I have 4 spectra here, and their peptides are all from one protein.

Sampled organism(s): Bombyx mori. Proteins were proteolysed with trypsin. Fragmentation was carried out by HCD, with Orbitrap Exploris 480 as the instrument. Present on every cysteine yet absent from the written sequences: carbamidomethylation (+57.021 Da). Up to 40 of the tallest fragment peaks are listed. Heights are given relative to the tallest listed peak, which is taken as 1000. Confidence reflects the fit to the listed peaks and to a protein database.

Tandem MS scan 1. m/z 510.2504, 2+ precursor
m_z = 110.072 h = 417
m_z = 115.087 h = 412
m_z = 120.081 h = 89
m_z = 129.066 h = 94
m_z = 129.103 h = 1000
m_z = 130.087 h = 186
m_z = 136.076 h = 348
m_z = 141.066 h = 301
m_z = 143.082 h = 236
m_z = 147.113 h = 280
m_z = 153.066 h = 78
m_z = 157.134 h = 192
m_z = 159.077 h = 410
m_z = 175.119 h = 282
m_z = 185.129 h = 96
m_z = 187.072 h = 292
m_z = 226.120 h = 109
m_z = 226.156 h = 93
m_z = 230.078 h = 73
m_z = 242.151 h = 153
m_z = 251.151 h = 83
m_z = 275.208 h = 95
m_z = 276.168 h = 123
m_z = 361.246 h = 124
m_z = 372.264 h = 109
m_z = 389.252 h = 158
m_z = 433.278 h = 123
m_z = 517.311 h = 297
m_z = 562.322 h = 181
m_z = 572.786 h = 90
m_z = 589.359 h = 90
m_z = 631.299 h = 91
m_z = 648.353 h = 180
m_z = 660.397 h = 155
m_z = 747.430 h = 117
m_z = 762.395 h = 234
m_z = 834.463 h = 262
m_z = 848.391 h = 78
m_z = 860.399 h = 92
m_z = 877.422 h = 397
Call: AADNMQLTR (99%)
Fragment assignments: 115.087 is a2, 877.422 is y7, 517.311 is y4, 175.119 is y1, 143.082 is b2, 762.395 is y6, 648.353 is y5, 389.252 is y3, 276.168 is y2, 860.399 is y7-NH3

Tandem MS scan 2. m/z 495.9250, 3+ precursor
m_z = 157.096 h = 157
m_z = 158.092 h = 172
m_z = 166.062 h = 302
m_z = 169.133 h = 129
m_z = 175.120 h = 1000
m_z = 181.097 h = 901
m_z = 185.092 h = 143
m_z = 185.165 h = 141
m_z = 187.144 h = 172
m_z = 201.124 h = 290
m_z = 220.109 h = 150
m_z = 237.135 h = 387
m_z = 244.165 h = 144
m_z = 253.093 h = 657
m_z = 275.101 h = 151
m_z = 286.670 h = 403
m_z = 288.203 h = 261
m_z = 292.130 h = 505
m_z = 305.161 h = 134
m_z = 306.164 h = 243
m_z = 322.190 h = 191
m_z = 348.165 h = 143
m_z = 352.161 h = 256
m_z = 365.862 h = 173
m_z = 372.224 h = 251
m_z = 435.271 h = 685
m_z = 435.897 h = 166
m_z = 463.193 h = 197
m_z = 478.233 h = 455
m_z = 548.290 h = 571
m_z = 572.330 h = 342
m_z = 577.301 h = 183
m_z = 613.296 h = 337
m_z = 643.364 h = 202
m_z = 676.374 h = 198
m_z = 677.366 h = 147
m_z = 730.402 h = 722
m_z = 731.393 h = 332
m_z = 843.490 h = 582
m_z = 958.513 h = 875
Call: YQVHDISAHFIR (99%)
Fragment assignments: 175.120 is y1, 958.513 is y8, 730.402 is y6, 435.271 is y3, 253.093 is int HD, 843.490 is y7, 548.290 is y9^2, 292.130 is b2, 286.670 is y4^2, 237.135 is int VH, 572.330 is y4, 201.124 is int IS, 288.203 is y2, 352.161 is int VHD, 643.364 is y5, 322.190 is y5^2, 365.862 is y9^3, 158.092 is y1-NH3, 275.101 is b2-NH3

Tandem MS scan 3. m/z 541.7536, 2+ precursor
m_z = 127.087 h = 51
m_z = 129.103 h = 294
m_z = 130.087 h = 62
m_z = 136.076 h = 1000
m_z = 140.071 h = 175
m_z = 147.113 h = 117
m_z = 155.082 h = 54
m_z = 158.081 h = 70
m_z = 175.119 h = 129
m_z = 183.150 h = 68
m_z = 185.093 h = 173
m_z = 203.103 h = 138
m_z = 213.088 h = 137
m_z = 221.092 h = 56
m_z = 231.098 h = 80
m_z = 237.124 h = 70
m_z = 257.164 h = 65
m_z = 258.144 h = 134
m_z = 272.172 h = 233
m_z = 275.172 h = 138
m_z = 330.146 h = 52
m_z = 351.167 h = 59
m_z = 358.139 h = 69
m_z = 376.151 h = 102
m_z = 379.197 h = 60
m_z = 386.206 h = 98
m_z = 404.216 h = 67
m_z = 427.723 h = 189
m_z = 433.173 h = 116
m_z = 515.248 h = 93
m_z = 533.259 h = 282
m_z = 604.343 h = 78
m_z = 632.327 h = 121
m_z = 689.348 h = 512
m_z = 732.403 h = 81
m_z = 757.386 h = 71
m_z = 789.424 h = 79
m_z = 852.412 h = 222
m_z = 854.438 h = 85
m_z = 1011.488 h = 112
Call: ETYGVEEQK (99%)
Fragment assignments: 136.076 is Imm-Y, 689.348 is y6, 129.103 is y1-H2O, 533.259 is y4, 852.412 is y7, 203.103 is a2, 275.172 is y2, 213.088 is b2-H2O, 258.144 is y2-NH3, 632.327 is y5, 147.113 is y1, 433.173 is b4-H2O, 376.151 is b3-H2O, 386.206 is y3-H2O, 515.248 is y4-H2O, 231.098 is b2, 404.216 is y3, 257.164 is y2-H2O, 130.087 is y1-NH3, 221.092 is int YG

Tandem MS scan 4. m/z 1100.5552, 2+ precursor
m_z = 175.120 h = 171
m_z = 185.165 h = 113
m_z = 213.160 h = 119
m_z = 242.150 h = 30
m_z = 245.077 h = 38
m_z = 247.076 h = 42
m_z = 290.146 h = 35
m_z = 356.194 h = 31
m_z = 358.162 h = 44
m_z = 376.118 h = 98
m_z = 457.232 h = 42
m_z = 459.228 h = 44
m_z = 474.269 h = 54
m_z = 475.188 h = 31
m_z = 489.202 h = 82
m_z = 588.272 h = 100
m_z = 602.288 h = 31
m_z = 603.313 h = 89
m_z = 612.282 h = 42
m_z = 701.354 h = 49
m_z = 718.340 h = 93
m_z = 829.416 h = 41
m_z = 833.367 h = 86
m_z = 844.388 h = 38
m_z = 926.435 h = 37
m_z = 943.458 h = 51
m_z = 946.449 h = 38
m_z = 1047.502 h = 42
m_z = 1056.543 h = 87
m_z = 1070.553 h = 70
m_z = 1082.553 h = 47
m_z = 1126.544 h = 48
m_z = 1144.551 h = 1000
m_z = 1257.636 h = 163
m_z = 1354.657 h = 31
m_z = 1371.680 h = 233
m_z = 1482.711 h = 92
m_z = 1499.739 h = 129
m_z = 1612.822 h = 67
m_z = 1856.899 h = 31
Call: VIMDELQNLPTLDDEALDR (90%)
Fragment assignments: 1144.551 is y10, 1371.680 is y12, 175.120 is y1, 1257.636 is y11, 1499.739 is y13, 213.160 is b2, 185.165 is a2, 588.272 is b5, 376.118 is int MDE, 718.340 is y6, 1482.711 is y13-NH3, 603.313 is y5, 1056.543 is b9, 833.367 is y7, 489.202 is int IMDE, 1612.822 is y14, 474.269 is y4, 943.458 is b8, 701.354 is b6, 1126.544 is y10-H2O, 358.162 is int DEL, 459.228 is b4, 247.076 is int MD, 1047.502 is y9, 829.416 is b7, 245.077 is int DE, 946.449 is y8, 926.435 is b8-NH3, 290.146 is y2, 356.194 is int LQN, 1354.657 is y12-NH3, 1856.899 is y16, 242.150 is int LQ

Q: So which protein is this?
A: Laminin subunit gamma-1 (A0A8R2ALQ3).